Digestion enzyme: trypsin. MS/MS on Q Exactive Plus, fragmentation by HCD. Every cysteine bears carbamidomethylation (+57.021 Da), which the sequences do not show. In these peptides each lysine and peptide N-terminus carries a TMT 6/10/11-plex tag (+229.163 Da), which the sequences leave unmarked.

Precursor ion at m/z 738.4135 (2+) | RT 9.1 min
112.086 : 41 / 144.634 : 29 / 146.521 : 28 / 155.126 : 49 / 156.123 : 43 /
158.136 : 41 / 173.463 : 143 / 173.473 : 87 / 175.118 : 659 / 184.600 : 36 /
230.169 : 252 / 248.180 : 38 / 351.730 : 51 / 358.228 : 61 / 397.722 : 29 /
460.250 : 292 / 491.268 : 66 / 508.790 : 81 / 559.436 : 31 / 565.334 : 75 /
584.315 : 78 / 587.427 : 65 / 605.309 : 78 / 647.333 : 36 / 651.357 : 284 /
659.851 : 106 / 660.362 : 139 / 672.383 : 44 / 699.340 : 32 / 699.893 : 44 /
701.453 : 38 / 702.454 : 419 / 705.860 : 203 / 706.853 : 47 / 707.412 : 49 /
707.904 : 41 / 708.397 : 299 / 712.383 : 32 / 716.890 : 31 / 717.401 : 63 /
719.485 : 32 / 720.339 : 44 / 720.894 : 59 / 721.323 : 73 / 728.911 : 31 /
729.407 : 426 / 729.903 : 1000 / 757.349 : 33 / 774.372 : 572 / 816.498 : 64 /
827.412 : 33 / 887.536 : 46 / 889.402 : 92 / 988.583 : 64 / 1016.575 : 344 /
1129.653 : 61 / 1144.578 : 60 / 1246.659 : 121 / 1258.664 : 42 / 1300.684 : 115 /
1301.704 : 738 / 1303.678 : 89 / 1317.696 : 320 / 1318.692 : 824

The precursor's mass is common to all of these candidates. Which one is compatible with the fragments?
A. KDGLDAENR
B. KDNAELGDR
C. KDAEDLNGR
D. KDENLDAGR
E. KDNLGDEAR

The answer is B.

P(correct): 99%
Assignments: R-NH3 immonium at 112.086 | y_1 at 175.118 | whole tag at 230.169 | y_4 at 460.250 | b_5++ at 508.790 | a_1 at 559.436 | b_6++ at 565.334 | b_1 at 587.427 | b_8++ at 651.357 | b_2 at 702.454 | precursor-H2O++ at 729.407 | precursor-NH3++ at 729.903 | y_7-NH3 at 757.349 | y_7 at 774.372 | b_3 at 816.498 | b_4 at 887.536 | y_8 at 889.402 | a_5 at 988.583 | b_5 at 1016.575 | b_6 at 1129.653 | b_8 at 1301.704